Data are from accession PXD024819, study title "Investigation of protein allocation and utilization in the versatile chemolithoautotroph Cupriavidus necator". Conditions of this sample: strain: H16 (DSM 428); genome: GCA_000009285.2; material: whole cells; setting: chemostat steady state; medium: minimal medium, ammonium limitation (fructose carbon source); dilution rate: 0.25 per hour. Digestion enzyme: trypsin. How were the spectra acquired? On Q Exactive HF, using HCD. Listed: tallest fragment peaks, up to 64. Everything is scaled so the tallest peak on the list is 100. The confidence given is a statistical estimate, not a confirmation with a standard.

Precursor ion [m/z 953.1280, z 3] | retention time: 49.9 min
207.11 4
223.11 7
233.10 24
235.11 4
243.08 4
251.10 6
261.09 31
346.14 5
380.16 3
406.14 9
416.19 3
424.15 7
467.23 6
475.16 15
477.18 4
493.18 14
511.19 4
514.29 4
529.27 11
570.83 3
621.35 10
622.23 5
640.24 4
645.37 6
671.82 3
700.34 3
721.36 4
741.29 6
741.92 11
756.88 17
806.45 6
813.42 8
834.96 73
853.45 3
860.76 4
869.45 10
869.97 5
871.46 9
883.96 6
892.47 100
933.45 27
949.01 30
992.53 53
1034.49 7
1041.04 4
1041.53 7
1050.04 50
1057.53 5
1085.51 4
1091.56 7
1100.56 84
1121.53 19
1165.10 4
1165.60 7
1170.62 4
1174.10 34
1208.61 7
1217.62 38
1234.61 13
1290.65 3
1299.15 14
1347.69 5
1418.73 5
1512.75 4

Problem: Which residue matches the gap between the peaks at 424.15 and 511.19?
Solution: The gap amounts to 87.04; the matching residue is serine (S) at residue mass 87.03.

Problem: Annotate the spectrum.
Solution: y7 (645.37), y9 (871.46), y10^2 (514.29), y11^2 (570.83), y12^2 (621.35), y14^2 (741.92), y15^2 (806.45), y16^2 (834.96), y17^2 (892.47), y18^2 (949.01), y19^2 (992.53), y20^2 (1050.04), y21^2 (1100.56), y22^2 (1174.10), y23^2 (1217.62), y24^2 (1299.15), b2 (261.09), b3 (424.15), b4 (511.19), y9-18 (853.45), y17-17^2 (883.96), y20-18^2 (1041.04), y20-17^2 (1041.53), y21-18^2 (1091.56), y22-18^2 (1165.10), y23-18^2 (1208.61), b2-18 (243.08), b3-18 (406.14), b4-18 (493.18), b5-18 (640.24), b6-18 (741.29), a2 (233.10), internal SF-28 (207.11), internal YS-28 (223.11), internal SF (235.11), internal YS (251.10), y22-18^2 13C (1165.60)

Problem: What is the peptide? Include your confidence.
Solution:
1) EMYSFTDSLN[+0.9840]GEQLTLRPEGTAAAVR, probability 0.99

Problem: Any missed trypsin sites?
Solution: Count: 0.

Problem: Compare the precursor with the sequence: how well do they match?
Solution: By calculation the m/z is 953.1273, which means an error of +0.8 ppm.

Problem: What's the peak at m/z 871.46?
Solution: The peak at m/z 871.46 belongs to y9, i.e. the last 9 residues (PEGTAAAVR), charge 1+.

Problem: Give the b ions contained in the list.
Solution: b2, b3 and b4.